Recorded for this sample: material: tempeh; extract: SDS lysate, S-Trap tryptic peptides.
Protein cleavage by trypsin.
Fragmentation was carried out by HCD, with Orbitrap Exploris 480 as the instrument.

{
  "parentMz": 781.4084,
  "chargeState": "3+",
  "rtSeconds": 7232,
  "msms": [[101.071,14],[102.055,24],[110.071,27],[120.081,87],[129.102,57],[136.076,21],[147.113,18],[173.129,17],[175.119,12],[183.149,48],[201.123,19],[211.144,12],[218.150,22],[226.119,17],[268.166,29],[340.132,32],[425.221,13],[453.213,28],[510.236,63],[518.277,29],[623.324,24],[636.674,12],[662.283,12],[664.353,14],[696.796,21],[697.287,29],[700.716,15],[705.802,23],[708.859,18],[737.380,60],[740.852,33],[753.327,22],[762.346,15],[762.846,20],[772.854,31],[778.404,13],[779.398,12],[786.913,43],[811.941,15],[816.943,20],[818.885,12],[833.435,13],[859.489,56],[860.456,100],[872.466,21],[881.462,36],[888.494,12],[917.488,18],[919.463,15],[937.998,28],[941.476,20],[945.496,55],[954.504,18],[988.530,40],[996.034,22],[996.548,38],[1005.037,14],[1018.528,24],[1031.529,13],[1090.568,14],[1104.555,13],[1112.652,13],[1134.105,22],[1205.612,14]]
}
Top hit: C[+39.9949]VPIGLFVGFC[+57.0215]IHPTGLSSVAK 0.70
Fragment annotation: 110.07 H immonium; 120.08 F immonium; 129.10 y1-H2O; 147.11 y1; 183.15 internal PI-CO; 201.12 y2-NH3; 211.14 internal PI; 218.15 y2; 268.17 internal PIG; 340.13 b3; 425.22 a4; 453.21 b4; 510.24 b5; 623.32 b6; 700.72 y20+++; 708.86 y13++; 737.38 y14++; 778.40 y15-NH3++; 786.91 y15++; 859.49 y9; 860.46 y16++; 945.50 y18++; 996.55 y10